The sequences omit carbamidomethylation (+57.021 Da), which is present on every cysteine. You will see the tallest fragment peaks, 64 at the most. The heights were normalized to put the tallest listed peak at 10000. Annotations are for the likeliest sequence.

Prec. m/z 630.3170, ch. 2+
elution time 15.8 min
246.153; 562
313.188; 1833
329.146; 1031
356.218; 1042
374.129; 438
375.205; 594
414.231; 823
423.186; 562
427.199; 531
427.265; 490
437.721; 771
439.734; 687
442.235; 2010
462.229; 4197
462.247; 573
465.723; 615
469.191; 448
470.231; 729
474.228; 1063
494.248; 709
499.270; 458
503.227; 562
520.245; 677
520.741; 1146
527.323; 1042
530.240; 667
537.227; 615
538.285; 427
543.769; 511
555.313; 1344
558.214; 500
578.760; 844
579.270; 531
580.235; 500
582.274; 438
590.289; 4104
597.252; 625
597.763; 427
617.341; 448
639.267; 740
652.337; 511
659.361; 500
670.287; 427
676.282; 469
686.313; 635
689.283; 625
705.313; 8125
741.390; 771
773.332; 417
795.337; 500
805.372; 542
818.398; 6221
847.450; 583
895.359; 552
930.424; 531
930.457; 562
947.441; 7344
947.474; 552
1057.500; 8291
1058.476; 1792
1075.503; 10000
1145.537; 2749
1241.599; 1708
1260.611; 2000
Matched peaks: 246.153 [y2 +AR]; 375.205 [y3 +E]; 462.229 [y4 +S]; 590.289 [y5 +Q]; 705.313 [y6 +D]; 818.398 [y7 +L]; 947.441 [y8 +E]; 474.228 [y8(2+)]; 1075.503 [y9 +Q]; 313.188 [b3 +LAQ]; 442.235 [b4 +E]; 555.313 [b5 +L]; 930.424 [y8-17]; 1057.500 [y9-18]; 1058.476 [y9-17]; 538.285 [b5-17]; 652.337 [b6-18]; 414.231 [a4]; 329.146 [internal AQE]
Proposed peptides:
- LAQELDQSEAR - almost certain, 99%
PTMs: none
Molecular formula: C51H86N16O21
Theoretical neutral mass: 1258.6153 Da
Precursor mass error: +3.3 ppm
Bond coverage: 8 of 10
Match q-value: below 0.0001
Species: Brucella abortus
Measured neutral mass: 1258.619 Da

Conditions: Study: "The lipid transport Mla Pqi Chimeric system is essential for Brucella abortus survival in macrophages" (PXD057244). Sample species: Brucella abortus. The study characterises Mpc, a lipid transport complex with homology to the Mla and Pqi systems, in Brucella abortus, looking at its roles in envelope stress tolerance, macrophage survival and outer membrane vesicle lipid composition. This proteomics dataset is a Strep-tag pull-down of MpcA from a strain carrying chromosomal MpcA-StrepTag, used to identify its interaction partners. Sample details: material: cell lysate; extract: Strep-tag affinity pull-down of MpcA (MagStrep XT beads). The protein sample was treated with trypsin for digestion. Acquired on timsTOF Pro.